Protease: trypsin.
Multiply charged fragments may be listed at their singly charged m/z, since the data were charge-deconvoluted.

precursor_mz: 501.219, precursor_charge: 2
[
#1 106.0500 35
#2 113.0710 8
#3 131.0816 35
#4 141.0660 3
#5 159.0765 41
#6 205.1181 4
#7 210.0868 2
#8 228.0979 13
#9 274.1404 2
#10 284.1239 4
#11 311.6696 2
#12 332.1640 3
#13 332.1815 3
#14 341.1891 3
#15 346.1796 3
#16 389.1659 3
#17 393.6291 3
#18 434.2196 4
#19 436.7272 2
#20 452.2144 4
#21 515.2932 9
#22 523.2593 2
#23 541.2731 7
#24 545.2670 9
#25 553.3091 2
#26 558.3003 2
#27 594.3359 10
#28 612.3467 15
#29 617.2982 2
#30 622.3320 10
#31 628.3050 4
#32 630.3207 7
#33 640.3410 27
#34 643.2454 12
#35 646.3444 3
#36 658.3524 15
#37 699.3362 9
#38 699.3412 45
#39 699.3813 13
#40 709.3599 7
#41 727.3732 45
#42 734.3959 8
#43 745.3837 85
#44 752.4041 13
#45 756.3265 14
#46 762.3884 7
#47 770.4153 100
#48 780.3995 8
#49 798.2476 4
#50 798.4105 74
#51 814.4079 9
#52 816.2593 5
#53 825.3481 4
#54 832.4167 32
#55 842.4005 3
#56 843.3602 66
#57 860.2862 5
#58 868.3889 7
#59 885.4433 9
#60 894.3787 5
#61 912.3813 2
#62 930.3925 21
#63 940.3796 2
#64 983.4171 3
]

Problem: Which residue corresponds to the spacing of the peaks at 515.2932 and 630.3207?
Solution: The residue matching the gap of 115.0275 is aspartate (D), residue mass 115.0269.

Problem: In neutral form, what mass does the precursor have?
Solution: 1000.423 Da, the result of (m/z minus 1.00728) times 2.

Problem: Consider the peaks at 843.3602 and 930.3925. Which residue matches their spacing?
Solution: Subtraction gives 87.0323, which matches the residue mass of serine (S) (87.0320).

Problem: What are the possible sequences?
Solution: ASSLRDS[Phospho]VS
Conf.: confident

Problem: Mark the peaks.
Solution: y1 = 106.0500, y2 = 205.1181, y5 = 643.2454, y6 = 756.3265, y7 = 843.3602, y8 = 930.3925, b2 = 159.0765, b5 = 515.2932, b6 = 630.3207, y3-H3PO4 = 274.1404, y4-H3PO4 = 389.1659, y5-H3PO4 = 545.2670, y6-H3PO4 = 658.3524, y7-H3PO4 = 745.3837, y7-H2O = 825.3481, y8-H3PO4 = 832.4167, y8-H2O = 912.3813, b2-H2O = 141.0660, b3-H2O = 228.0979, b7-H3PO4 = 699.3412, b8-H3PO4 = 798.4105, a2 = 131.0816

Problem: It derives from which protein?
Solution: 40S ribosomal protein S6 (A0A913XHB6), residues 235 to 243.

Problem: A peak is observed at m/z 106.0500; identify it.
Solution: m/z 106.0500 represents y1, namely the last residue (S), charge 1+.

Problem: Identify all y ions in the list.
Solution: y1, y2, y5, y6, y7 and y8.

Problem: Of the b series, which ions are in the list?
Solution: b2, b5 and b6.